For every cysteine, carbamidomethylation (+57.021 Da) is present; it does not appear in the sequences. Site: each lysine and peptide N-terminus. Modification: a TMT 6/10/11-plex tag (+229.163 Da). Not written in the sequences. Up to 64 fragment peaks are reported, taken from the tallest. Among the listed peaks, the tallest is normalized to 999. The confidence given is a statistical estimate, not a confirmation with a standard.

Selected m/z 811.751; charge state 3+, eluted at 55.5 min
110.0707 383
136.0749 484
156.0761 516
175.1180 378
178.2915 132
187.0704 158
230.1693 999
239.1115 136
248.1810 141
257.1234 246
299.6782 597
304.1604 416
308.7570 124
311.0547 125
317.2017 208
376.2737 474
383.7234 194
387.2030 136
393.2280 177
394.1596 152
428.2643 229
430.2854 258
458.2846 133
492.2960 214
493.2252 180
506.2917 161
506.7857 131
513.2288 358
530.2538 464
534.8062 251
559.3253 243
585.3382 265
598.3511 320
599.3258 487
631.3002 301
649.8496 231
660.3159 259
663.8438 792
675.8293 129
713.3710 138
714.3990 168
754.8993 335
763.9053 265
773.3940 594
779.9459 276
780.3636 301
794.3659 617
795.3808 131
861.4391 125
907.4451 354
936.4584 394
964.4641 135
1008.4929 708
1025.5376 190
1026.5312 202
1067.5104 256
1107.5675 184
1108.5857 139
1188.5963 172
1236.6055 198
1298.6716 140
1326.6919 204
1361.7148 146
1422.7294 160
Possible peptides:
* RPDVSVQGEEVTLYTPEER	99%
PTMs: only the fixed ones
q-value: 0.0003
From protein: Exosome complex component RRP45 (Exosc9, Q9JHI7)
Species: Mus musculus
Stretches of unproven order: R1-D3, V4-Q7, P16-E17
Annotation:
110.0707 383 n/a
136.0749 484 imm Y
156.0761 516 n/a
175.1180 378 y1
178.2915 132 n/a
187.0704 158 internal GE
230.1693 999 intact tag
239.1115 136 n/a
248.1810 141 n/a
257.1234 246 y4-NH3²⁺
299.6782 597 b3²⁺
304.1604 416 y2
308.7570 124 n/a
311.0547 125 n/a
317.2017 208 n/a
376.2737 474 n/a
383.7234 194 b5-H2O²⁺
387.2030 136 n/a
393.2280 177 n/a
394.1596 152 n/a
428.2643 229 n/a
430.2854 258 n/a
458.2846 133 n/a
492.2960 214 n/a
493.2252 180 n/a
506.2917 161 b7²⁺
506.7857 131 n/a
513.2288 358 y4-NH3
530.2538 464 y4
534.8062 251 b8²⁺
559.3253 243 n/a
585.3382 265 n/a
598.3511 320 b3
599.3258 487 b9²⁺
631.3002 301 y5
649.8496 231 n/a
660.3159 259 n/a
663.8438 792 b10²⁺
675.8293 129 n/a
713.3710 138 b11²⁺
714.3990 168 n/a
754.8993 335 b12-H2O²⁺
763.9053 265 b12²⁺
773.3940 594 n/a
779.9459 276 n/a
780.3636 301 n/a
794.3659 617 y6
795.3808 131 n/a
861.4391 125 n/a
907.4451 354 y7
936.4584 394 n/a
964.4641 135 n/a
1008.4929 708 y8
1025.5376 190 n/a
1026.5312 202 n/a
1067.5104 256 n/a
1107.5675 184 y9
1108.5857 139 n/a
1188.5963 172 n/a
1236.6055 198 y10
1298.6716 140 n/a
1326.6919 204 b10
1361.7148 146 n/a
1422.7294 160 n/a

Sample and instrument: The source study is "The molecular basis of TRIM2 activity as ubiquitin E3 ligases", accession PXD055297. Species listed for the study: Homo sapiens and Mus musculus. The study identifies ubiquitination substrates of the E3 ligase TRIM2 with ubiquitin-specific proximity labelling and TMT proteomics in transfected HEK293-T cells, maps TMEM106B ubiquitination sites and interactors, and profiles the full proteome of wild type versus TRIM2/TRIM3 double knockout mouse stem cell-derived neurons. Recorded for this sample: method: TMT isobaric labelling, high pH reversed-phase fractionation, nanoLC-MS/MS DDA; fraction: fraction 7. Peptides were produced with trypsin as the protease. For these spectra the fragmentation method was HCD.